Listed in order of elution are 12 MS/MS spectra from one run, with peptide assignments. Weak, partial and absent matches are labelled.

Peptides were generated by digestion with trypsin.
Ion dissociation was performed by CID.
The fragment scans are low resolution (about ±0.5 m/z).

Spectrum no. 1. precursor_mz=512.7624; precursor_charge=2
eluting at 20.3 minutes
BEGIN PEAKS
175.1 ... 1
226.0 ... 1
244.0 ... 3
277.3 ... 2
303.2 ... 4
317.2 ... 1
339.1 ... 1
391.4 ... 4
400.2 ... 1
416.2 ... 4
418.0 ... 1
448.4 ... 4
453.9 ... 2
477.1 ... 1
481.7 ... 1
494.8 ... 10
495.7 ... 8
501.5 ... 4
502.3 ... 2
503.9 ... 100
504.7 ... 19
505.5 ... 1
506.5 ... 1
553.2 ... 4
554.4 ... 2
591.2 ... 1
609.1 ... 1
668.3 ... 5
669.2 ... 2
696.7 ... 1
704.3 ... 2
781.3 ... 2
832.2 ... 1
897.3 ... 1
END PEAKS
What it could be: {"ENLDHLQR": "high, 98%"}
Chemical formula: C42H69N15O15
Precursor neutral mass: 1023.510 Da
Peak assignments:
BEGIN PEAKS
175.1 ... 1 <n/a>
226.0 ... 1 <n/a>
244.0 ... 3 <b2>
277.3 ... 2 <n/a>
303.2 ... 4 <y2>
317.2 ... 1 <n/a>
339.1 ... 1 <n/a>
391.4 ... 4 <y6++>
400.2 ... 1 <n/a>
416.2 ... 4 <y3>
418.0 ... 1 <n/a>
448.4 ... 4 <y7++>
453.9 ... 2 <n/a>
477.1 ... 1 <n/a>
481.7 ... 1 <n/a>
494.8 ... 10 <n/a>
495.7 ... 8 <n/a>
501.5 ... 4 <n/a>
502.3 ... 2 <n/a>
503.9 ... 100 <precursor-H2O++>
504.7 ... 19 <n/a>
505.5 ... 1 <n/a>
506.5 ... 1 <n/a>
553.2 ... 4 <y4>
554.4 ... 2 <y4 13C>
591.2 ... 1 <n/a>
609.1 ... 1 <n/a>
668.3 ... 5 <y5>
669.2 ... 2 <y5 13C>
696.7 ... 1 <n/a>
704.3 ... 2 <n/a>
781.3 ... 2 <n/a>
832.2 ... 1 <n/a>
897.3 ... 1 <n/a>
END PEAKS

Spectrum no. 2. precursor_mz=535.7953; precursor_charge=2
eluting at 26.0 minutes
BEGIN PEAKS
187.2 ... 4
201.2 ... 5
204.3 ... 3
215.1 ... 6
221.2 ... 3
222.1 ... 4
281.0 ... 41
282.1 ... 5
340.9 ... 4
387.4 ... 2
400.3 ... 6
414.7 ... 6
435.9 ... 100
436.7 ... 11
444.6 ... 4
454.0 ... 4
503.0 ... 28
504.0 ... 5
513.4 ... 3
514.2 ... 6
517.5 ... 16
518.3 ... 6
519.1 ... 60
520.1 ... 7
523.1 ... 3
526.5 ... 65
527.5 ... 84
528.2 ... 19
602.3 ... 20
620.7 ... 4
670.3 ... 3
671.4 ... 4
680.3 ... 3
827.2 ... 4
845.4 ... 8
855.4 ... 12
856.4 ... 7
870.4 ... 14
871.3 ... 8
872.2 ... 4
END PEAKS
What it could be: unidentified
Precursor neutral mass: 1069.576 Da

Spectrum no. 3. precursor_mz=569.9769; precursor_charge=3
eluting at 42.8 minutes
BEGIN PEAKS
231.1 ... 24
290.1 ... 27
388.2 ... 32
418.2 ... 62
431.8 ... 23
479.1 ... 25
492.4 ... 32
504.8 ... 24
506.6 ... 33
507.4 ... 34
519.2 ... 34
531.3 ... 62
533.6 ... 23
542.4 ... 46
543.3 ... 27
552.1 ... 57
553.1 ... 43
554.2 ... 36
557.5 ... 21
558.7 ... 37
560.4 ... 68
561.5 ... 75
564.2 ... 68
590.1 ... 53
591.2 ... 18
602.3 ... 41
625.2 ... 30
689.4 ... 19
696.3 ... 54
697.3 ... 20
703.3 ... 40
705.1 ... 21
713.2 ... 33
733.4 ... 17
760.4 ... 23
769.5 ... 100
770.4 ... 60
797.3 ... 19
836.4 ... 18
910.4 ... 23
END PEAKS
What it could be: {"AVLNKEEDIATYTIK": "low, 50%"}
Precursor neutral mass: 1706.909 Da
Peak assignments:
BEGIN PEAKS
231.1 ... 24 <n/a>
290.1 ... 27 <n/a>
388.2 ... 32 <n/a>
418.2 ... 62 <n/a>
431.8 ... 23 <n/a>
479.1 ... 25 <n/a>
492.4 ... 32 <n/a>
504.8 ... 24 <n/a>
506.6 ... 33 <b9++>
507.4 ... 34 <n/a>
519.2 ... 34 <n/a>
531.3 ... 62 <n/a>
533.6 ... 23 <b10-H2O++>
542.4 ... 46 <b10++>
543.3 ... 27 <n/a>
552.1 ... 57 <n/a>
553.1 ... 43 <n/a>
554.2 ... 36 <n/a>
557.5 ... 21 <n/a>
558.7 ... 37 <n/a>
560.4 ... 68 <n/a>
561.5 ... 75 <n/a>
564.2 ... 68 <precursor-H2O+++>
590.1 ... 53 <n/a>
591.2 ... 18 <n/a>
602.3 ... 41 <n/a>
625.2 ... 30 <y5>
689.4 ... 19 <n/a>
696.3 ... 54 <y6>
697.3 ... 20 <y6 13C>
703.3 ... 40 <n/a>
705.1 ... 21 <n/a>
713.2 ... 33 <y12++>
733.4 ... 17 <n/a>
760.4 ... 23 <y13-H2O++>
769.5 ... 100 <y13++>
770.4 ... 60 <n/a>
797.3 ... 19 <n/a>
836.4 ... 18 <n/a>
910.4 ... 23 <n/a>
END PEAKS

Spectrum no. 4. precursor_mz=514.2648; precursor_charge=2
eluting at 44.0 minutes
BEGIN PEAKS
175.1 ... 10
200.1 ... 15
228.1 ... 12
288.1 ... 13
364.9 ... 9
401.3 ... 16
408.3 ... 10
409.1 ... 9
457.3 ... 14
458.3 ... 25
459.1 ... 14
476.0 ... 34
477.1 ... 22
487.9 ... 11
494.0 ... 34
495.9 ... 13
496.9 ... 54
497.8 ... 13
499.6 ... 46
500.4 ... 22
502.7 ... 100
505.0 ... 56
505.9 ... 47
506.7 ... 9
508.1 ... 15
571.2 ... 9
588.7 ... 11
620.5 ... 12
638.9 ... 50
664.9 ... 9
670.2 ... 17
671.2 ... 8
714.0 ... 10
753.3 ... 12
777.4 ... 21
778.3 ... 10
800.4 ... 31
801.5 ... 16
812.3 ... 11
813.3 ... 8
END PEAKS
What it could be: {"YSDNFIIR": "low, 60%"}
Precursor neutral mass: 1026.515 Da
Peak assignments:
BEGIN PEAKS
175.1 ... 10 <y1>
200.1 ... 15 <n/a>
228.1 ... 12 <n/a>
288.1 ... 13 <y2>
364.9 ... 9 <n/a>
401.3 ... 16 <y3>
408.3 ... 10 <n/a>
409.1 ... 9 <n/a>
457.3 ... 14 <n/a>
458.3 ... 25 <n/a>
459.1 ... 14 <n/a>
476.0 ... 34 <n/a>
477.1 ... 22 <n/a>
487.9 ... 11 <n/a>
494.0 ... 34 <n/a>
495.9 ... 13 <n/a>
496.9 ... 54 <n/a>
497.8 ... 13 <n/a>
499.6 ... 46 <n/a>
500.4 ... 22 <n/a>
502.7 ... 100 <n/a>
505.0 ... 56 <precursor-H2O++>
505.9 ... 47 <n/a>
506.7 ... 9 <n/a>
508.1 ... 15 <n/a>
571.2 ... 9 <n/a>
588.7 ... 11 <n/a>
620.5 ... 12 <n/a>
638.9 ... 50 <n/a>
664.9 ... 9 <n/a>
670.2 ... 17 <n/a>
671.2 ... 8 <n/a>
714.0 ... 10 <n/a>
753.3 ... 12 <n/a>
777.4 ... 21 <y6>
778.3 ... 10 <y6 13C>
800.4 ... 31 <n/a>
801.5 ... 16 <n/a>
812.3 ... 11 <n/a>
813.3 ... 8 <n/a>
END PEAKS

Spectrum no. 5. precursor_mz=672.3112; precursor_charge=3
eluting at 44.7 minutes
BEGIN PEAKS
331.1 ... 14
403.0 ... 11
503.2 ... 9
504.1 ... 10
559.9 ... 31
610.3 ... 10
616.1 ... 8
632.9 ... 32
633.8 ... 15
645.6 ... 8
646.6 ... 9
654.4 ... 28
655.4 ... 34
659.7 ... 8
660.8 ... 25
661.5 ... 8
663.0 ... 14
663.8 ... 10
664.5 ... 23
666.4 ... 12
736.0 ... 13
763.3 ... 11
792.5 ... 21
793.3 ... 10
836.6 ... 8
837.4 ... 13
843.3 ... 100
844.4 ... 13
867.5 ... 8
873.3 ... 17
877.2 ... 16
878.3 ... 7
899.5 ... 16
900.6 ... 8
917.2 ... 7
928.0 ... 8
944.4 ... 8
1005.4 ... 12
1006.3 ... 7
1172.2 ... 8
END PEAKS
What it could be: {"C[Carbamidomethyl]GLTNSNYTELSHVYEK": "fairly high, 90%"}
Chemical formula: C86H131N23O31S
Precursor neutral mass: 2013.912 Da
Peak assignments:
BEGIN PEAKS
331.1 ... 14 <b3>
403.0 ... 11 <n/a>
503.2 ... 9 <y8++>
504.1 ... 10 <n/a>
559.9 ... 31 <n/a>
610.3 ... 10 <n/a>
616.1 ... 8 <b6-NH3>
632.9 ... 32 <n/a>
633.8 ... 15 <n/a>
645.6 ... 8 <n/a>
646.6 ... 9 <n/a>
654.4 ... 28 <n/a>
655.4 ... 34 <n/a>
659.7 ... 8 <n/a>
660.8 ... 25 <n/a>
661.5 ... 8 <n/a>
663.0 ... 14 <n/a>
663.8 ... 10 <n/a>
664.5 ... 23 <n/a>
666.4 ... 12 <precursor-H2O+++>
736.0 ... 13 <n/a>
763.3 ... 11 <n/a>
792.5 ... 21 <y13++>
793.3 ... 10 <n/a>
836.6 ... 8 <n/a>
837.4 ... 13 <n/a>
843.3 ... 100 <y14++>
844.4 ... 13 <n/a>
867.5 ... 8 <n/a>
873.3 ... 17 <n/a>
877.2 ... 16 <n/a>
878.3 ... 7 <n/a>
899.5 ... 16 <y15++>
900.6 ... 8 <n/a>
917.2 ... 7 <n/a>
928.0 ... 8 <y16++>
944.4 ... 8 <n/a>
1005.4 ... 12 <n/a>
1006.3 ... 7 <n/a>
1172.2 ... 8 <n/a>
END PEAKS

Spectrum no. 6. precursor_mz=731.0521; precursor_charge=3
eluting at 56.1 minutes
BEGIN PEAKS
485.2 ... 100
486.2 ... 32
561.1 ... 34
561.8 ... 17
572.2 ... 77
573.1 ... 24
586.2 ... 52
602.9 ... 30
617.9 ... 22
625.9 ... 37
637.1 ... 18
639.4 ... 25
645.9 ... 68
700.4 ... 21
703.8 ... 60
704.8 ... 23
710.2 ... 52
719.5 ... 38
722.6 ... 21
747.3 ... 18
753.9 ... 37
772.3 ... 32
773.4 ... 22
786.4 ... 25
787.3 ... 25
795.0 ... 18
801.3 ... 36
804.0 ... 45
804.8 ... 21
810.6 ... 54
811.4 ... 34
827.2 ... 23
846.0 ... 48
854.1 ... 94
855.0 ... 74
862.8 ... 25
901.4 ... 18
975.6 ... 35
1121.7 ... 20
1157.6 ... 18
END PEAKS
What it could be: {"LQNLAGQHSDILESLSPNVR": "fairly high, 85%"}
Chemical formula: C93H155N29O32
Precursor neutral mass: 2190.134 Da
Peak assignments:
BEGIN PEAKS
485.2 ... 100 <y4>
486.2 ... 32 <y4 13C>
561.1 ... 34 <n/a>
561.8 ... 17 <n/a>
572.2 ... 77 <y5>
573.1 ... 24 <y5 13C>
586.2 ... 52 <n/a>
602.9 ... 30 <n/a>
617.9 ... 22 <n/a>
625.9 ... 37 <n/a>
637.1 ... 18 <n/a>
639.4 ... 25 <n/a>
645.9 ... 68 <b12++>
700.4 ... 21 <n/a>
703.8 ... 60 <n/a>
704.8 ... 23 <n/a>
710.2 ... 52 <b13++>
719.5 ... 38 <n/a>
722.6 ... 21 <n/a>
747.3 ... 18 <n/a>
753.9 ... 37 <b14++>
772.3 ... 32 <y7>
773.4 ... 22 <n/a>
786.4 ... 25 <n/a>
787.3 ... 25 <n/a>
795.0 ... 18 <n/a>
801.3 ... 36 <n/a>
804.0 ... 45 <n/a>
804.8 ... 21 <n/a>
810.6 ... 54 <b15++>
811.4 ... 34 <n/a>
827.2 ... 23 <n/a>
846.0 ... 48 <n/a>
854.1 ... 94 <b16++>
855.0 ... 74 <n/a>
862.8 ... 25 <n/a>
901.4 ... 18 <y8>
975.6 ... 35 <y18++>
1121.7 ... 20 <n/a>
1157.6 ... 18 <n/a>
END PEAKS

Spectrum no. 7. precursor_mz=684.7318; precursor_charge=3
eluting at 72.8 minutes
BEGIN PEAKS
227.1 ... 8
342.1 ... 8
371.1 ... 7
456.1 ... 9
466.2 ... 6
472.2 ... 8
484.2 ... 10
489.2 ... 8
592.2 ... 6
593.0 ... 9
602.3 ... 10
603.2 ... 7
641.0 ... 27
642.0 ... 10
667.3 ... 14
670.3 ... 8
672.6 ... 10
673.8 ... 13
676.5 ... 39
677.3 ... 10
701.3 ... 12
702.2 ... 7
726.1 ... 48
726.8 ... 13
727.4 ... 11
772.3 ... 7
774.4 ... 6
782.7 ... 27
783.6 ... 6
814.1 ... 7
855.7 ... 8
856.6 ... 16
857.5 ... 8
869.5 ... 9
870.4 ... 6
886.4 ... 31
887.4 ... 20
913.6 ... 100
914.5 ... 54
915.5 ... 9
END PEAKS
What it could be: {"LLDFLVAPHATTTVLLAEK": "fairly high, 90%"}
Chemical formula: C96H158N22O27
Precursor neutral mass: 2051.174 Da
Peak assignments:
BEGIN PEAKS
227.1 ... 8 <b2>
342.1 ... 8 <b3>
371.1 ... 7 <n/a>
456.1 ... 9 <n/a>
466.2 ... 6 <n/a>
472.2 ... 8 <n/a>
484.2 ... 10 <n/a>
489.2 ... 8 <b4>
592.2 ... 6 <y11++>
593.0 ... 9 <n/a>
602.3 ... 10 <b5>
603.2 ... 7 <n/a>
641.0 ... 27 <n/a>
642.0 ... 10 <n/a>
667.3 ... 14 <y13-H2O++>
670.3 ... 8 <n/a>
672.6 ... 10 <y6>
673.8 ... 13 <n/a>
676.5 ... 39 <y13++>
677.3 ... 10 <n/a>
701.3 ... 12 <b6>
702.2 ... 7 <b6 13C>
726.1 ... 48 <y14++>
726.8 ... 13 <n/a>
727.4 ... 11 <n/a>
772.3 ... 7 <b7>
774.4 ... 6 <n/a>
782.7 ... 27 <y15++>
783.6 ... 6 <n/a>
814.1 ... 7 <n/a>
855.7 ... 8 <n/a>
856.6 ... 16 <n/a>
857.5 ... 8 <n/a>
869.5 ... 9 <b8>
870.4 ... 6 <b8 13C>
886.4 ... 31 <n/a>
887.4 ... 20 <n/a>
913.6 ... 100 <y17++>
914.5 ... 54 <n/a>
915.5 ... 9 <n/a>
END PEAKS

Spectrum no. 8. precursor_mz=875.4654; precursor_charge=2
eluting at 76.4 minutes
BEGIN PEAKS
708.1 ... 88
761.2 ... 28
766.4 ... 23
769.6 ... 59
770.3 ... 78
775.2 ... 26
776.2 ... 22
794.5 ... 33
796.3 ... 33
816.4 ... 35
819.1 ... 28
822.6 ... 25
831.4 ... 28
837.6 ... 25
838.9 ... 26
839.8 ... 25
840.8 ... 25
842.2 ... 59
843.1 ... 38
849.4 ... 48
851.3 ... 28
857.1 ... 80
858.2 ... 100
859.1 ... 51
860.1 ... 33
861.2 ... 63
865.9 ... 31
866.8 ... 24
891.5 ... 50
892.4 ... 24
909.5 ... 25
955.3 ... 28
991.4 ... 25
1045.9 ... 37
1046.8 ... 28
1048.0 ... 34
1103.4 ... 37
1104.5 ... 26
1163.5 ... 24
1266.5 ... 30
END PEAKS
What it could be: {"LPC[Carbamidomethyl]LYLVDSGGAFLPK": "low, 45%"}
Precursor neutral mass: 1748.916 Da
Peak assignments:
BEGIN PEAKS
708.1 ... 88 <n/a>
761.2 ... 28 <n/a>
766.4 ... 23 <n/a>
769.6 ... 59 <n/a>
770.3 ... 78 <y14++>
775.2 ... 26 <n/a>
776.2 ... 22 <n/a>
794.5 ... 33 <n/a>
796.3 ... 33 <n/a>
816.4 ... 35 <n/a>
819.1 ... 28 <y15++>
822.6 ... 25 <n/a>
831.4 ... 28 <a7>
837.6 ... 25 <n/a>
838.9 ... 26 <n/a>
839.8 ... 25 <n/a>
840.8 ... 25 <n/a>
842.2 ... 59 <n/a>
843.1 ... 38 <n/a>
849.4 ... 48 <n/a>
851.3 ... 28 <n/a>
857.1 ... 80 <n/a>
858.2 ... 100 <n/a>
859.1 ... 51 <n/a>
860.1 ... 33 <n/a>
861.2 ... 63 <n/a>
865.9 ... 31 <n/a>
866.8 ... 24 <n/a>
891.5 ... 50 <y9>
892.4 ... 24 <y9 13C>
909.5 ... 25 <n/a>
955.3 ... 28 <n/a>
991.4 ... 25 <n/a>
1045.9 ... 37 <n/a>
1046.8 ... 28 <n/a>
1048.0 ... 34 <n/a>
1103.4 ... 37 <y11>
1104.5 ... 26 <y11 13C>
1163.5 ... 24 <n/a>
1266.5 ... 30 <y12>
END PEAKS

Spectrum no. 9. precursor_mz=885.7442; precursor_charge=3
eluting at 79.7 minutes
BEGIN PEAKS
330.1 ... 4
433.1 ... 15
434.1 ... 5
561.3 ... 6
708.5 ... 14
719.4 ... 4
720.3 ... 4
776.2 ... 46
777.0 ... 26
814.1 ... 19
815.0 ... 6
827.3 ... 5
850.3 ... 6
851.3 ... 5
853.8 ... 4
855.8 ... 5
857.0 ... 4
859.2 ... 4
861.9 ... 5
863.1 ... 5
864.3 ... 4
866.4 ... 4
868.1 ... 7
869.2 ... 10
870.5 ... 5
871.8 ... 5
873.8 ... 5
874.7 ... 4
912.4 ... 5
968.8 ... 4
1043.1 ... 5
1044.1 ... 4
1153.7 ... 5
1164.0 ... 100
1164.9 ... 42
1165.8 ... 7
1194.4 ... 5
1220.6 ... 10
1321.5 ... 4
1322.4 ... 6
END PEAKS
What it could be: none found
Precursor neutral mass: 2654.211 Da

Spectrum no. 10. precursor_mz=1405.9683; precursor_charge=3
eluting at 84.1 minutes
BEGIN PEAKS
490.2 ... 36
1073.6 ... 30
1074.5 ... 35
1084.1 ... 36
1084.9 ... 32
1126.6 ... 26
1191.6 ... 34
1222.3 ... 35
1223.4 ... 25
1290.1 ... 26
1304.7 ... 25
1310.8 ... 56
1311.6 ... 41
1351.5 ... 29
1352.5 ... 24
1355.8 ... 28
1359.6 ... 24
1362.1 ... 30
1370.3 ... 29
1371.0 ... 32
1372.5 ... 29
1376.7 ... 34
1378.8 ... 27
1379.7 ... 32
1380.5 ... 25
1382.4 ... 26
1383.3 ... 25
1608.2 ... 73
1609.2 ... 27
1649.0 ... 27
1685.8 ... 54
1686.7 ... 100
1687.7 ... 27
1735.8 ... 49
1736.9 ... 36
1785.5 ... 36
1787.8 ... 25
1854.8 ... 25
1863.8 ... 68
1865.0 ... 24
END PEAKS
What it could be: no confident match
Precursor neutral mass: 4214.883 Da

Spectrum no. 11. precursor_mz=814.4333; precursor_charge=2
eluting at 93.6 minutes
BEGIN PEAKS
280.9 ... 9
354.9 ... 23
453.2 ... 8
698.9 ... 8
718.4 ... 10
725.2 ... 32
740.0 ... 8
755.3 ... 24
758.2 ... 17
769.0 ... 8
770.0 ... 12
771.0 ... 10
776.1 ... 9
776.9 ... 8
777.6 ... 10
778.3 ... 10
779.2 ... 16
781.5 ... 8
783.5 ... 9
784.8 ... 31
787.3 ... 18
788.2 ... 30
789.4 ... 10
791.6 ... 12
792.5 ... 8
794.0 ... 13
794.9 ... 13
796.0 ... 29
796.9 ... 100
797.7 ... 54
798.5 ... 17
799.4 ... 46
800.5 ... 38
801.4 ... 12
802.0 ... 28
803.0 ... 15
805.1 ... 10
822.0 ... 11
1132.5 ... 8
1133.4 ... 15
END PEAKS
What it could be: no confident match
Precursor neutral mass: 1626.852 Da

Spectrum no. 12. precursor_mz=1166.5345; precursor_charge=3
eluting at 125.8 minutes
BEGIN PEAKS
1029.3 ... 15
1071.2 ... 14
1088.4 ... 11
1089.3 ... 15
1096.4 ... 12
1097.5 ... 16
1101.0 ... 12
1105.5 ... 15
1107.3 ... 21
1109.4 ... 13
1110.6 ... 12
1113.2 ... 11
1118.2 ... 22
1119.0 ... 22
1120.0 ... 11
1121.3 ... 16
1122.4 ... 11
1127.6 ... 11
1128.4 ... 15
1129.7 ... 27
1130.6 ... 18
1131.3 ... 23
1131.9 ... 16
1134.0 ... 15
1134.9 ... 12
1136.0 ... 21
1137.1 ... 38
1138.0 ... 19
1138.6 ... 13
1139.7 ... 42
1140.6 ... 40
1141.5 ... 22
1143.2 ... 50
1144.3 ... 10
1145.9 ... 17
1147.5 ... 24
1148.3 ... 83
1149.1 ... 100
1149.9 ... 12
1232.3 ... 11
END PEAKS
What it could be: not identified
Precursor neutral mass: 3496.582 Da